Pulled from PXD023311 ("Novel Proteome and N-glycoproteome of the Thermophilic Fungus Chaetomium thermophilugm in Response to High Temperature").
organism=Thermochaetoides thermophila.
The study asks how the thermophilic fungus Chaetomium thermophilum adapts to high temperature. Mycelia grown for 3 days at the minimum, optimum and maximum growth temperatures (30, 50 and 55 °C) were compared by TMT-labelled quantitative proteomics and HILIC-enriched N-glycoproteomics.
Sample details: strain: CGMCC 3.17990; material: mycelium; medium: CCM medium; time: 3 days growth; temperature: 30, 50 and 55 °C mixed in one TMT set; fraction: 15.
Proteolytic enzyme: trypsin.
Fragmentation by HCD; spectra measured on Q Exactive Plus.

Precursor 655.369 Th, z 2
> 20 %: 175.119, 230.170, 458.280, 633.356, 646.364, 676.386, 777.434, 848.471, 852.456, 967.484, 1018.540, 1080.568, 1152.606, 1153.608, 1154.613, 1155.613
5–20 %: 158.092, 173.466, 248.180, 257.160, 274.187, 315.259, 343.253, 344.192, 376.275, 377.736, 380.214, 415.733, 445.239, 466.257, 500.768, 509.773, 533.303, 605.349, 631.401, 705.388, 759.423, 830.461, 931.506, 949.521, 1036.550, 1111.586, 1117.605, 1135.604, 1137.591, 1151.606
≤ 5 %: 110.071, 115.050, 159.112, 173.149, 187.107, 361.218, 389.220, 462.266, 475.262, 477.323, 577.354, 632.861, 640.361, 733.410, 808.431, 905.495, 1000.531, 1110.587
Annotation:
- 158.09: y1-NH3
- 159.11: int(SV-CO)
- 175.12: y1
- 187.11: int(SV)
- 230.17: tag ion
- 257.16: y2-NH3
- 274.19: y2
- 315.26: a1
- 343.25: b1
- 344.19: y3-NH3
- 361.22: y3
- 445.24: y4-NH3
- 458.28: b2
- 462.27: y4
- 533.30: y5
- 577.35: a3
- 605.35: b3
- 646.36: p-H2O 2+
- 676.39: b4
- 705.39: y7
- 759.42: b5-H2O
- 777.43: b5
- 830.46: b6-H2O
- 848.47: b6
- 852.46: y8
- 931.51: b7-H2O
- 949.52: b7
- 967.48: y9
- 1018.54: b8-H2O
- 1036.55: b8
- 1117.61: b9-H2O
Ranking:
1) [TMT6plex]-LDFATATSVR [0.99]
PTMs: a TMT 6/10/11-plex tag on the N-terminus | Formula: C55[13C]4H97N14[15N]O18 | Explained intensity: 56% | Bonds covered: 9 of 9 | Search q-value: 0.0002 | Source protein: Acetyl-CoA hydrolase (CTHT_0015140, G0S1X1) | Species: Chaetomium thermophilum | Observed mass: 1308.723 Da | Residues whose order the peaks leave open: none